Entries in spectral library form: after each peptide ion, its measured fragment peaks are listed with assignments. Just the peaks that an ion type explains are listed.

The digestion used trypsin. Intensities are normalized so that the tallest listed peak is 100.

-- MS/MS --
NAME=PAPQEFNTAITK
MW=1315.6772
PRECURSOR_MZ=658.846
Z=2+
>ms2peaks
120.081|17.6 immonium F
129.102|48.5 y(1)-H2O
130.086|16.3 y(1)-NH3
141.102|83.8 a(2)
147.112|32.6 y(1)
169.097|52.8 b(2)
230.150|15.3 y(2)-H2O
248.160|91.1 y(2)
266.149|7.4 b(3)
355.161|42.7 internal-PQE
361.244|34.3 y(3)
432.285|10.6 y(4)
502.228|19.7 internal-PQEF
517.269|18.4 y(9)-H2O++
533.330|14.0 y(5)
566.288|40.7 y(10)-NH3++
574.801|100.0 y(10)++
616.271|17.5 internal-PQEFN
647.365|20.1 y(6)
794.442|38.0 y(7)
923.481|64.7 y(8)
1033.530|8.7 y(9)-H2O
1034.518|20.4 y(9)-NH3
1051.545|34.2 y(9)
1148.594|31.2 y(10)
Probability: 99%

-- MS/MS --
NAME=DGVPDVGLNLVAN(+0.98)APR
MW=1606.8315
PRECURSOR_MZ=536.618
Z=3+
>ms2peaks
173.056|27.2 b(2)
175.119|25.6 y(1)
244.129|15.7 a(3)
255.145|20.9 y(2)-NH3
272.124|17.4 b(3)
272.172|15.7 y(2)
285.154|9.0 internal-GLN
312.157|14.9 internal-VPD
326.183|8.1 y(3)-NH3
343.209|100.0 y(3)
369.178|18.2 b(4)
458.236|29.0 y(4)
482.263|9.9 internal-PDVGL
529.273|93.7 y(5)
596.306|20.5 internal-PDVGLN
628.340|40.8 y(6)
741.424|16.3 y(7)
855.469|18.1 y(8)
1025.580|18.2 y(10)
Probability: 99%

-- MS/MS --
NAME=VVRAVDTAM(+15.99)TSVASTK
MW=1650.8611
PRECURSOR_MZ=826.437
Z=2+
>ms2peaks
129.102|17.9 y(1)-H2O
130.086|10.2 y(1)-NH3
147.113|21.1 y(1)
171.149|8.8 a(2)
189.086|5.7 internal-TS
230.150|8.5 y(2)-H2O
248.161|33.6 y(2)
335.191|33.3 y(3)
388.218|10.8 y(4)-H2O
406.231|24.4 y(4)
480.252|7.9 b(9)++
505.299|8.0 y(5)
592.329|10.7 y(6)
640.378|31.5 b(6)
794.438|100.0 prec-CH4SO++
812.462|15.6 b(8)
948.497|8.5 y(10)-CH4SO
1083.574|10.1 b(11)-CH4SO
1340.712|12.5 b(14)-CH4SO
Probability: 99%

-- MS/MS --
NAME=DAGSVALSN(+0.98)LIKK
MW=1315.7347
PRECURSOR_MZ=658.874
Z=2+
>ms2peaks
129.102|36.2 y(1)-H2O
130.086|7.9 y(1)-NH3
145.061|7.6 internal-GS
147.113|14.7 y(1)
159.076|64.2 a(2)
159.113|12.7 internal-SV-CO
185.128|4.5 internal-AL
187.071|81.0 b(2)
187.107|8.0 internal-SV
216.098|4.8 a(3)
226.083|4.9 b(3)-H2O
226.118|17.5 internal-GSV-H2O
242.186|11.3 internal-IK
244.093|52.9 b(3)
244.129|10.2 internal-GSV
257.196|9.2 y(2)-H2O
275.208|41.0 y(2)
303.130|10.0 a(4)
313.114|81.2 b(4)-H2O
315.166|9.7 internal-AGSV
316.149|20.6 internal-LSN(+0.98)
331.124|44.7 b(4)
387.187|15.9 internal-ALSN(+0.98)
388.291|14.0 y(3)
402.198|4.5 a(5)
412.182|22.9 b(5)-H2O
429.234|19.2 internal-LSN(+0.98)L
430.193|4.8 b(5)
444.284|5.7 y(8)++
483.221|6.5 b(6)-H2O
501.376|18.4 y(4)
565.845|7.0 y(11)++
616.404|8.0 y(5)
703.435|41.4 y(6)
816.518|41.3 y(7)
887.556|100.0 y(8)
986.626|27.6 y(9)
1073.655|11.0 y(10)
1130.673|13.8 y(11)
Probability: 99%